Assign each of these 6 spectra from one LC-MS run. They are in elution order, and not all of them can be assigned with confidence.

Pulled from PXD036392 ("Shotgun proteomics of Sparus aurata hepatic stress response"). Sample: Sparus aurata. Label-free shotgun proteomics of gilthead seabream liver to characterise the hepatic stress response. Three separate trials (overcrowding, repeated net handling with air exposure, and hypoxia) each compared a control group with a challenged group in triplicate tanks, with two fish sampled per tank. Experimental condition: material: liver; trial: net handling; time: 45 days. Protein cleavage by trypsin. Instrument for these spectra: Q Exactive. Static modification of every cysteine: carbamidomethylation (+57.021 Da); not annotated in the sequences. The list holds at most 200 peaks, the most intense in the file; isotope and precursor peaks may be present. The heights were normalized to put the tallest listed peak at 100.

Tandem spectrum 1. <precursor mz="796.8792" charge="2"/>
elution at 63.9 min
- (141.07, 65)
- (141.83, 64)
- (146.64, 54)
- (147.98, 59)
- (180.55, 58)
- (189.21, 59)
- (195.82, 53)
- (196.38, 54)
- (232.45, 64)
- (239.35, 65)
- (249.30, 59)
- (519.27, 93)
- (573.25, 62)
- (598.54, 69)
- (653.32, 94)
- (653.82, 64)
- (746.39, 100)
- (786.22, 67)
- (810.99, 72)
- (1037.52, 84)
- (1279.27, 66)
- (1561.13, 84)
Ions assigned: 519.27 y4, 746.39 y6 +NI, 1037.52 y8 +YQ, 653.32 y11++ +PGN, 141.07 b2-H2O, 653.82 y11++ iso1
Assignment: ASEPGNYQNIACLR (confidence 90%)
Modified residues: only the fixed ones
Mass error: +1.6 ppm
Source protein: tRNA (guanine-N(7)-)-methyltransferase (METTL1, A0A671YC09)

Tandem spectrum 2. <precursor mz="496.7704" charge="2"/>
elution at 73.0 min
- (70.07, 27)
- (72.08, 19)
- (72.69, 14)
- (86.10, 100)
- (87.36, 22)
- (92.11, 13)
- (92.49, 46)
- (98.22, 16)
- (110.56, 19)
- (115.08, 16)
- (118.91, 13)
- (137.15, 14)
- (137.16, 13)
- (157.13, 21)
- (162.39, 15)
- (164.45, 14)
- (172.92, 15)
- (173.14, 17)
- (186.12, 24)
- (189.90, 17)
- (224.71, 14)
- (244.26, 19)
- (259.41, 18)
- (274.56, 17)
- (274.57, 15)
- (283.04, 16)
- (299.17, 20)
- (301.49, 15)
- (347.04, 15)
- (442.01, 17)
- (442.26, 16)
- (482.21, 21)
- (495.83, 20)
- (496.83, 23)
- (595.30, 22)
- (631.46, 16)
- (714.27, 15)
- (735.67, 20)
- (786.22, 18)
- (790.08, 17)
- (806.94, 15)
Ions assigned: 482.21 y3 +FCR, 595.30 y4 +L, 299.17 b3 +LAN, 157.13 a2, 72.08 imm. V, 86.10 imm. L/I
Assignment: LANVLFCR (confidence 90%)
Modified residues: only the fixed ones
Mass error: -1.1 ppm
Source protein: Si:ch211-107o10.3 (si:ch211-107o10.3, A0A671WFZ3)

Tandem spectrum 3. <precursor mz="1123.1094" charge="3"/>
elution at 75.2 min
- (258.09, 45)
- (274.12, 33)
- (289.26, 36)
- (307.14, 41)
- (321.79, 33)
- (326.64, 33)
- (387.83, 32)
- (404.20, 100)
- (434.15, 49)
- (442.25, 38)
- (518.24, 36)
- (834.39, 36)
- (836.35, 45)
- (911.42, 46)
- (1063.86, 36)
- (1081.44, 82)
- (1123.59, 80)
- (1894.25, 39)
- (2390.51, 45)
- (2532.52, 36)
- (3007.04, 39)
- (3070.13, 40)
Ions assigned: 307.14 y2 +CK, 404.20 y3 +P, 518.24 y4 +N, 1081.44 y9, 274.12 b2 +CL, 434.15 b3 +C, 836.35 b7, 258.09 CP internal
Assignment: CLCPTGFNYEQGGGGCADVNECSTSQNPCK (confidence 90%)
Modified residues: only the fixed ones
Mass error: -1.2 ppm
Source protein: Fibrillin-1 (FBN1, A0A671W8Z4)

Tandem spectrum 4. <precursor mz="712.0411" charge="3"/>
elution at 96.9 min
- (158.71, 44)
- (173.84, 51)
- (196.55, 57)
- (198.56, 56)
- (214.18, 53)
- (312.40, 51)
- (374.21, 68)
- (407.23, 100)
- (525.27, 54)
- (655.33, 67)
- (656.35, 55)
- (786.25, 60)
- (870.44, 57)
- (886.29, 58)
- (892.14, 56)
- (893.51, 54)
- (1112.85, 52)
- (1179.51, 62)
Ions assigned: 407.23 y3 +PYK, 893.51 y7, 655.33 b7, 374.21 PLY internal, 525.27 PAAAVD internal
Assignment: KSEPAAAVDSADVPLYLPYK (confidence 60%); other (confidence 40%)

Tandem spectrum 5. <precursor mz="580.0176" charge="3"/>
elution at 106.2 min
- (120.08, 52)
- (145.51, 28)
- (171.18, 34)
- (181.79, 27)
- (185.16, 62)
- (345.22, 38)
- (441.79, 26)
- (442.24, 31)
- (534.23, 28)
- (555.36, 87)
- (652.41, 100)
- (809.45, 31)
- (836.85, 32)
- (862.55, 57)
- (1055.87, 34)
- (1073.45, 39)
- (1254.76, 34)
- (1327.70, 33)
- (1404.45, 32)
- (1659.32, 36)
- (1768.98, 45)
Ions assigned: 345.22 y3 +LGR, 555.36 y5 +PI, 652.41 y6 +P, 862.55 y8 +PL, 185.16 a2
Assignment: VLIQVGHEPLPPILGR (confidence 90%)
Modified residues: none
Mass error: +0.5 ppm
Source protein: Mitochondrial carrier homolog 2 (MTCH2, A0A671U9K9)

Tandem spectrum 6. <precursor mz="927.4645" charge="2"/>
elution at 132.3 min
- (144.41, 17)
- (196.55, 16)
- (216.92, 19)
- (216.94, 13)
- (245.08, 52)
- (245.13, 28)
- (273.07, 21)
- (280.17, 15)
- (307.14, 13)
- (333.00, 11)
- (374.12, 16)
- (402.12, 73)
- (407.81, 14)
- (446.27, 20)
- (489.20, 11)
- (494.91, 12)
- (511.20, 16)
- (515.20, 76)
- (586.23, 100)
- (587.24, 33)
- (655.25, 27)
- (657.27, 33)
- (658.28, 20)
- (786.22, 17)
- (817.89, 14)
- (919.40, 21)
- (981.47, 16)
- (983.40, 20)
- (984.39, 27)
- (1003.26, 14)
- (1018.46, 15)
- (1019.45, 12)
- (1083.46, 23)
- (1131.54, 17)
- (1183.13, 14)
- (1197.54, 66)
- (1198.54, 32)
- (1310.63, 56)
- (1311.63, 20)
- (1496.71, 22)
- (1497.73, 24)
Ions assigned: 446.27 y4, 981.47 y8, 1197.54 y10 +SE, 1310.63 y11 +L, 1496.71 y13 +SV, 245.13 b2 +FP, 1198.54 y10 iso1, 1311.63 y11 iso1, 1497.73 y13 iso1
Assignment: FPISVLSEEYQDALSR (confidence 90%)
Modified residues: none
Mass error: -3.4 ppm
Source protein: N-acetylgalactosamine-6-sulfatase (GALNS, A0A671TNI1)